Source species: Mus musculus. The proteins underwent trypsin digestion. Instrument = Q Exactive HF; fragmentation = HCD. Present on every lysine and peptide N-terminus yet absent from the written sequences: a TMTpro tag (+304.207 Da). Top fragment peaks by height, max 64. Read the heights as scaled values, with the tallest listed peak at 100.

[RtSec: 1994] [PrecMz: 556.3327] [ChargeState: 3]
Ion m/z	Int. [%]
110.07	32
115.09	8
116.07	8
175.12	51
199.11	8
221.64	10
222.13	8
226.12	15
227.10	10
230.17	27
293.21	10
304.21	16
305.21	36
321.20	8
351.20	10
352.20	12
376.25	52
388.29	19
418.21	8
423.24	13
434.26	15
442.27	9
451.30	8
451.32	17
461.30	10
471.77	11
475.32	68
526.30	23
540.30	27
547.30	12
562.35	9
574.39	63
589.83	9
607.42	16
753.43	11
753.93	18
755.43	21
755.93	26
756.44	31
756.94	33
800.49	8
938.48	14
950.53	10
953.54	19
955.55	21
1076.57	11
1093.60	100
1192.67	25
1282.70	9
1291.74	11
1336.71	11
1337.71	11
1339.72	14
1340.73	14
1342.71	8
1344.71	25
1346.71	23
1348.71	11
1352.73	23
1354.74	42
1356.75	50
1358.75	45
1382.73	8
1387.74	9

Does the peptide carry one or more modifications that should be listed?
Negative.

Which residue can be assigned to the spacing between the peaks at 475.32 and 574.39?
Delta = 99.07; match: valine (V) (residue mass 99.07).

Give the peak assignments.
175.12  y1
304.21  y2++
305.21  cleaved tag
376.25  b1
434.26  y4++
475.32  b2
547.30  y6++
574.39  b3
607.42  y2
800.49  b5
1076.57  y6-NH3
1093.60  y6
1192.67  y7
1291.74  y8

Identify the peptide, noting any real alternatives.
AVVPEMEKR - very strong, 99%

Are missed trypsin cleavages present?
missed=1; after K8.

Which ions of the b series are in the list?
b1, b2, b3 and b5.

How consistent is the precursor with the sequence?
The error is +1.8 ppm relative to the theoretical m/z of 556.3317.

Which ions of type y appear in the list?
y1, y2, y4, y6, y7 and y8.